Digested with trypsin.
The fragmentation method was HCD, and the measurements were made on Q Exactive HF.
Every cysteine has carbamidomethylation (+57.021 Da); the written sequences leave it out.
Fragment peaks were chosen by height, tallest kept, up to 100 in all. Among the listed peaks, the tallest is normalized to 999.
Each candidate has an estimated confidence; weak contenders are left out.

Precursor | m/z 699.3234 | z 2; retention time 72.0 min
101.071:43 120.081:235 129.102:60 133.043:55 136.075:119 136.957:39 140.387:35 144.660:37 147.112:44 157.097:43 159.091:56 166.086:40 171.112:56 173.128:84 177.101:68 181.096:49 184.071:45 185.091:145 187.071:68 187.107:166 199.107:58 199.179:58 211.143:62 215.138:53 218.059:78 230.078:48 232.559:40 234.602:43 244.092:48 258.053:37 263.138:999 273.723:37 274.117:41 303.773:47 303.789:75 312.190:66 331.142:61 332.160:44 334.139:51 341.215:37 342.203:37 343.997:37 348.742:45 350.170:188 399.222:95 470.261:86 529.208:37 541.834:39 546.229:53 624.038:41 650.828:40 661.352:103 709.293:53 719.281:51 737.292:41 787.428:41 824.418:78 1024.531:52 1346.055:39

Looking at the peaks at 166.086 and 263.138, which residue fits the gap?
Observed difference: 97.052. Matching residue: proline (P). Residue mass: 97.053.

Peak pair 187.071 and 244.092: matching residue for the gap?
The residue matching the gap of 57.021 is glycine (G), residue mass 57.021.

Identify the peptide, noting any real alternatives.
GEGCGIYPTISPF
Reliability: almost certain

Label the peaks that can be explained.
imm F (120.081) | imm C(cam) (133.043) | imm Y (136.075) | int. SP-CO (157.097) | y1 (166.086) | int. GI (171.112) | int. PT-H2O (181.096) | int. SP (185.091) | b2 (187.071) | int. PT (199.107) | int. TI (215.138) | int. GC (218.059) | b3 (244.092) | y2 (263.138) | int. PTI (312.190) | int. CGI (331.142) | y3-H2O (332.160) | y3 (350.170) | int. PTIS (399.222) | y6 (661.352) | a7 (709.293) | b7-H2O (719.281) | b7 (737.292) | y7 (824.418)